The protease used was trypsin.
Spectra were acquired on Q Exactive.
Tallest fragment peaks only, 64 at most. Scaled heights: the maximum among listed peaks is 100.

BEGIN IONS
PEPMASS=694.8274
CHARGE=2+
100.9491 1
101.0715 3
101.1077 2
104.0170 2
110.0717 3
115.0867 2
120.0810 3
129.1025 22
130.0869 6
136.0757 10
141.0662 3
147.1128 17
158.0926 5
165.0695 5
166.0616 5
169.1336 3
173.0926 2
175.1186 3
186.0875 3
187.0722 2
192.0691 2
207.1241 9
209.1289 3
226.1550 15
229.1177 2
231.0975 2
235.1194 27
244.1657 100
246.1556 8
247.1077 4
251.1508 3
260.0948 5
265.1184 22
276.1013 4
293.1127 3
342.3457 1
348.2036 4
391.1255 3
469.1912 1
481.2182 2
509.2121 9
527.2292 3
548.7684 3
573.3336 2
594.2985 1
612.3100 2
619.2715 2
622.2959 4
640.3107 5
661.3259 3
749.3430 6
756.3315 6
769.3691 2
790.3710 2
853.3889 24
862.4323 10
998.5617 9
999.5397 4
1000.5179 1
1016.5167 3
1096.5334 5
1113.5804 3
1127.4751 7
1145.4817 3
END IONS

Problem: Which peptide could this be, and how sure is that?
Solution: EYPHLFQDDPK - firm, 99%

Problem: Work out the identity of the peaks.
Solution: Q immonium = 101.0715, K immonium = 101.1077, H immonium = 110.0717, F immonium = 120.0810, y1-H2O = 129.1025, y1-NH3 = 130.0869, Y immonium = 136.0757, y1 = 147.1128, internal PH-CO = 207.1241, y2-H2O = 226.1550, internal PH = 235.1194, y2 = 244.1657, internal HL = 251.1508, a2 = 265.1184, b2 = 293.1127, internal PHL = 348.2036, b4-H2O = 509.2121, b4 = 527.2292, y9^2 = 548.7684, a5 = 612.3100, b5-H2O = 622.2959, b5 = 640.3107, y6 = 749.3430, b6-H2O = 769.3691, y7 = 862.4323, y9 = 1096.5334, b9-H2O = 1127.4751, b9 = 1145.4817